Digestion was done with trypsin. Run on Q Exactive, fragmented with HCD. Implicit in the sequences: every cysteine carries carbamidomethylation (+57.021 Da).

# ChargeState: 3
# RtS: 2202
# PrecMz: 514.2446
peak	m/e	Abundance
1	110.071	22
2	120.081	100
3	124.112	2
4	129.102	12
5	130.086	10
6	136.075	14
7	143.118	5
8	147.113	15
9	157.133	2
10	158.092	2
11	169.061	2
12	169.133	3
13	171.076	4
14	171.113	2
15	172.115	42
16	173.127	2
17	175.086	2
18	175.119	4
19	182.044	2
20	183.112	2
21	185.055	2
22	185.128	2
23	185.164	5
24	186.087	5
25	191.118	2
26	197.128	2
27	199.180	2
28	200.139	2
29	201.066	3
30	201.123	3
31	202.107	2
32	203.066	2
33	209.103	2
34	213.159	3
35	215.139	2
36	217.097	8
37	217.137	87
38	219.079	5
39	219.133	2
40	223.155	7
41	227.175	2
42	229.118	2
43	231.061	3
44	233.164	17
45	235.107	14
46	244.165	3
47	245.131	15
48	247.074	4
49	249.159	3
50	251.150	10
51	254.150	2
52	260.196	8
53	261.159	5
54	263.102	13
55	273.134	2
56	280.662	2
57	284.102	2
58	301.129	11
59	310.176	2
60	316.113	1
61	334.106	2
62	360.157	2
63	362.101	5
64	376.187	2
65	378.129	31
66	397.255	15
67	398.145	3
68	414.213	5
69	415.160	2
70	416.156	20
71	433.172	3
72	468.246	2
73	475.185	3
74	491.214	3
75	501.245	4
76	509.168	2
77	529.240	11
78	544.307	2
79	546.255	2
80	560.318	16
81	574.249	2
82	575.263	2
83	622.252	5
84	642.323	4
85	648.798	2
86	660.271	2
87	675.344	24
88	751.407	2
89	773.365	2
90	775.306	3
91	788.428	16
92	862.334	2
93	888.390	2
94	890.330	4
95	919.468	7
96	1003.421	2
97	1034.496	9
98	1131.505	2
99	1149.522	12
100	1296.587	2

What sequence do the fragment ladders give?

Precursor m/z = 514.2446, charge = 3+, neutral mass = 1539.712 Da.

From the C-terminus, the y series, with water plus one proton (19.018) as its origin:
y1 147.113: +128.095 = K
y2 260.196: +113.083 = L/I
y3 397.255: +137.059 = H
y4 560.318: +163.063 = Y
y5 675.344: +115.026 = D
y6 788.428: +113.084 = L/I
y7 919.468: +131.040 = M
y8 1034.496: +115.028 = D
y9 1149.522: +115.026 = D
y10 1296.587: +147.065 = F
End of the y ladder to MH+: 244.13 = a gap that could be F + P, or L/I + M

Here is the b series, read from the N-terminus and starting from a proton (1.007):
b2 245.131: +244.124 = a gap that could be F + P, or L/I + M
b ion 622.252: +377.121 = an open gap

Reading, N- to C-terminus: (244.124 Da)FDDMLDYHLK (unresolved stretches are given as masses). Mass does not tell L from I, so L stands for either.

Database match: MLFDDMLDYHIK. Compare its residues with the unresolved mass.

Gap 244.124 -> ML (244.125)
Whole peptide: calculated 1539.710 Da, measured 1539.712.

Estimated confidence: 99%
Identified fragments: 147.113 y1; 260.196 y2; 397.255 y3; 560.318 y4; 280.662 y4 2+; 675.344 y5; 788.428 y6; 919.468 y7; 1034.496 y8; 1149.522 y9; 575.263 y9 2+; 1296.587 y10; 648.798 y10 2+; 245.131 b2; 622.252 b5; 129.102 y1-H2O; 130.086 y1-NH3; 1131.505 y9-H2O; 217.137 a2; 201.123 internal-LD-CO; 203.066 internal-DD-CO; 219.079 internal-DM-CO; 223.155 internal-HI-CO; 229.118 internal-LD; 231.061 internal-DD; 233.164 internal-LF-CO; 235.107 internal-FD-CO; 247.074 internal-DM; 251.150 internal-HI; 261.159 internal-LF; 263.102 internal-FD; 273.134 internal-YH-CO; 301.129 internal-YH; 360.157 internal-DML; 362.101 internal-DDM; 376.187 internal-LFD; 378.129 internal-FDD; 414.213 internal-YHI; 416.156 internal-DYH; 475.185 internal-DDML; 491.214 internal-LFDD; 509.168 internal-FDDM; 529.240 internal-LDYH; 110.071 immonium H; 120.081 immonium F; 136.075 immonium Y